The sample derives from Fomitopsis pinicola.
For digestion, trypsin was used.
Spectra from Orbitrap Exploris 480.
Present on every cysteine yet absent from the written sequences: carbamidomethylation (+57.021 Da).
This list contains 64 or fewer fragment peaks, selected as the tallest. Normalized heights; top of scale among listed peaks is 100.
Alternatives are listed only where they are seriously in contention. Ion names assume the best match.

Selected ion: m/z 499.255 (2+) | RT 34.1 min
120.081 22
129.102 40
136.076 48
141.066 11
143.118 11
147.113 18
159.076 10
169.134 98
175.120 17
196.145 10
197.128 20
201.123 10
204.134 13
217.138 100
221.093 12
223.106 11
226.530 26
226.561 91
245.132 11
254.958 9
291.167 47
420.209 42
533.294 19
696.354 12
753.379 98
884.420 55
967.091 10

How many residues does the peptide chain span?
Its length is 9 residues.

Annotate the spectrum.
* 217.138 = a2
* 753.379 = y7
* 884.420 = y8
* 136.076 = imm. Y
* 291.167 = y3
* 420.209 = y4
* 129.102 = y1-H2O
* 533.294 = y5
* 147.113 = y1
* 204.134 = y2
* 221.093 = GY internal
* 696.354 = y6
* 245.132 = b2

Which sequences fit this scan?
IMGYIESGK
Posterior probability: 99%

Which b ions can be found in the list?
b2.